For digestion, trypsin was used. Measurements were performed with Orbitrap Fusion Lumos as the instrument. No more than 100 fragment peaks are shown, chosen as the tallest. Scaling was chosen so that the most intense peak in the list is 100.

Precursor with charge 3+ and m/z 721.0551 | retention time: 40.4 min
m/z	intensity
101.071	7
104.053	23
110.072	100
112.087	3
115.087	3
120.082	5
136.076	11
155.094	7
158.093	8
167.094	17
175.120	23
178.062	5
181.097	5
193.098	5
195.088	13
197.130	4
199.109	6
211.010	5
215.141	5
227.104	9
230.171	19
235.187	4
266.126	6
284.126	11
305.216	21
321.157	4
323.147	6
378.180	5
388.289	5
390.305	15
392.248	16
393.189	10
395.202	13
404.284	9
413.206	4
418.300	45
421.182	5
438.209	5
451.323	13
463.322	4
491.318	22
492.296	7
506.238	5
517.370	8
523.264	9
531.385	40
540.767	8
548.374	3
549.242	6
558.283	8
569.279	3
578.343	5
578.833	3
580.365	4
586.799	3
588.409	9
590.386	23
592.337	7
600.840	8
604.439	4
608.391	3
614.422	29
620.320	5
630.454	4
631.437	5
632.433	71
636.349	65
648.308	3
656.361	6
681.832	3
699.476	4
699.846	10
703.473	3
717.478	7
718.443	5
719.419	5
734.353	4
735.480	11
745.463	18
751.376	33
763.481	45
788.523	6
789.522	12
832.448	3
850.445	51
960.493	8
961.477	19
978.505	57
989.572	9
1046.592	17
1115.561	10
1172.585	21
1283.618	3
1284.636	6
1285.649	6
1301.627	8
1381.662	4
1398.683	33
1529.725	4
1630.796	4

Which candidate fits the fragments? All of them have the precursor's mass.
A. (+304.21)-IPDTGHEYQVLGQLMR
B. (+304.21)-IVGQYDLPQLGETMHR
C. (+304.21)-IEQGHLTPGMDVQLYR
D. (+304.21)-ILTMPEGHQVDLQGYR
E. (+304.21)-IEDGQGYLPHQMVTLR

D fits best.

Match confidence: 0.99
Matched peaks:
  101.071 immonium Q
  104.053 immonium M
  110.072 immonium H
  112.087 immonium R-NH3
  136.076 immonium Y
  158.093 y_1-NH3
  167.094 int GH-CO
  175.120 y_1
  195.088 int GH
  197.130 int LT-H2O
  199.109 int PE-CO
  215.141 int LT
  227.104 int PE
  266.126 int HQ
  284.126 int PEG
  305.216 cleaved tag
  321.157 y_2-NH3
  323.147 int GHQ
  378.180 y_3-NH3
  390.305 a_1
  395.202 y_3
  418.300 b_1
  421.182 int PEGH
  506.238 y_4-NH3
  523.264 y_4
  531.385 b_2
  549.242 int PEGHQ
  558.283 y_9++
  586.799 y_10++
  604.439 a_3
  614.422 b_3-H2O
  632.433 b_3
  636.349 y_5
  648.308 int PEGHQV
  656.361 b_9++
  699.846 y_12++
  734.353 y_6-NH3
  735.480 a_4
  745.463 b_4-H2O
  751.376 y_6
  763.481 b_4
  850.445 y_7
  960.493 y_8-H2O
  961.477 y_8-NH3
  978.505 y_8
  989.572 b_6
  1046.592 b_7
  1115.561 y_9
  1172.585 y_10
  1283.618 y_11-H2O
  1301.627 y_11
  1381.662 y_12-NH3
  1398.683 y_12
  1529.725 y_13